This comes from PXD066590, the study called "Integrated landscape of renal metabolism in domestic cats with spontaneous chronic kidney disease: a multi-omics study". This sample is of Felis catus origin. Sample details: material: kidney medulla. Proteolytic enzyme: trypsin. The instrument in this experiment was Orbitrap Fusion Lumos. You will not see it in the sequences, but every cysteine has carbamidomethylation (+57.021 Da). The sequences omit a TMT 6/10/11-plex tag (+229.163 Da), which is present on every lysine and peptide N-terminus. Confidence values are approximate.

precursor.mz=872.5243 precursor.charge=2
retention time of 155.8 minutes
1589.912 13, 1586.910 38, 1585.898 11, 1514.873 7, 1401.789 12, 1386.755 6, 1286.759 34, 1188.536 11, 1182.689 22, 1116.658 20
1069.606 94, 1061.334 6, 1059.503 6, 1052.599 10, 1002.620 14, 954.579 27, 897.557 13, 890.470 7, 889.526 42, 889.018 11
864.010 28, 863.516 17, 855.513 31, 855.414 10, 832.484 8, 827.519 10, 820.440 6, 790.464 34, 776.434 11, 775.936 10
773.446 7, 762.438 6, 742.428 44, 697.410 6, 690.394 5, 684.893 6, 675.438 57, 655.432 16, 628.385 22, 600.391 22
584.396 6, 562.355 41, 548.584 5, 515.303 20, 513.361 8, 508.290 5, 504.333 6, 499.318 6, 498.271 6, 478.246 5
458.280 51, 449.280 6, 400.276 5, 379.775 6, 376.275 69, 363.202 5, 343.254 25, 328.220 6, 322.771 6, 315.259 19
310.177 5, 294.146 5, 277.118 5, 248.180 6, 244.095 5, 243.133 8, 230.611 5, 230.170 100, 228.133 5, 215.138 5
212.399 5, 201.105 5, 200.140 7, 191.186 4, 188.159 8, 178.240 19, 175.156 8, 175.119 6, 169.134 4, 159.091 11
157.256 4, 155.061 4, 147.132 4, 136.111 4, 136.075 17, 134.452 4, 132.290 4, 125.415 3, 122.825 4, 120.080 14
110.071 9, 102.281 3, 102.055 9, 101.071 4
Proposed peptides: {"LDGLNLVDIWK": 0.99}
Chemical formula: C76[13C]8H136N16[15N]2O21 | Theoretical neutral mass: 1743.0337 Da | Mass error: +0.2 ppm | Share of listed intensity explained: 64% | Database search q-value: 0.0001 | Source protein: Alkaline phosphatase, tissue-nonspecific isozyme (ALPL, Q29486) | Residues: 247-257 | Precursor neutral mass: 1743.034 Da | Residues whose order the peaks leave open: none
Identified fragments: 159.091 -> immonium W; 200.140 -> LN-CO internal; 228.133 -> LN internal; 230.170 -> intact tag; 315.259 -> a1; 343.254 -> b1; 376.275 -> y1; 458.280 -> b2; 515.303 -> b3; 562.355 -> y2; 600.391 -> a4; 628.385 -> b4; 675.438 -> y3; 742.428 -> b5; 790.464 -> y4; 827.519 -> a6; 855.513 -> b6; 863.516 -> prec-H2O 2+; 864.010 -> prec-NH3 2+; 889.526 -> y5; 954.579 -> b7; 1002.620 -> y6; 1069.606 -> b8; 1116.658 -> y7; 1182.689 -> b9; 1286.759 -> y9; 1401.789 -> y10